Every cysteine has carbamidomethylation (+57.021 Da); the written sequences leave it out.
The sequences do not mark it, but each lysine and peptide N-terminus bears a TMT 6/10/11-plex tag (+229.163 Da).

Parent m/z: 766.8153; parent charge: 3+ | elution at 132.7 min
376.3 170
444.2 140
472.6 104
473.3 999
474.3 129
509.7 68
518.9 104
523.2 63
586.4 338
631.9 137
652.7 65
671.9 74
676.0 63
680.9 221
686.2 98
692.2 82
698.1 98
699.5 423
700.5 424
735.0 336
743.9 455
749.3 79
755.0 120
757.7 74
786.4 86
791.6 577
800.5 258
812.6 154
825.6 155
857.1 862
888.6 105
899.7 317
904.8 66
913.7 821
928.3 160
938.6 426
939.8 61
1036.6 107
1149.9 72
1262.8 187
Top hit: TIPAGGVLPNIHSILLPK (99%)
Theoretical neutral mass: 2297.4241 Da; Error: +0.0 ppm; Share of listed intensity explained: 85%; Cleavages seen: 10 of 17; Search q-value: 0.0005; Observed mass: 2297.424 Da; Specificity: one end was not made by the enzyme; Stretches of unproven order: T1-I2, P3-V7, P9-I11
Explained peaks:
y1: 376.3
b2: 444.2
y2: 473.3
y2 M+1: 474.3
y3: 586.4
b11 2+: 631.9
y10-H2O 2+: 671.9
y10 2+: 680.9
y4: 699.5
b12 2+: 700.5
b13-H2O 2+: 735.0
b13 2+: 743.9
b14-H2O 2+: 791.6
b14 2+: 800.5
y5: 812.6
b7: 825.6
b15 2+: 857.1
y6: 899.7
b16 2+: 913.7
y16 2+: 928.3
b8: 938.6
b8 M+1: 939.8
y7: 1036.6
b11: 1262.8

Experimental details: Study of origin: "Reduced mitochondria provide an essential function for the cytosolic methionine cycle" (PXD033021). The sample was prepared from Paratrimastix pyriformis. Sample conditions: material: cells; tmt channels: differential centrifugation subcellular fractions (LOPIT). Proteins were subjected to digestion with trypsin. The instrument was Orbitrap Fusion, and the fragmentation method was CID. MS2 resolution: low (0.5 m/z tolerance).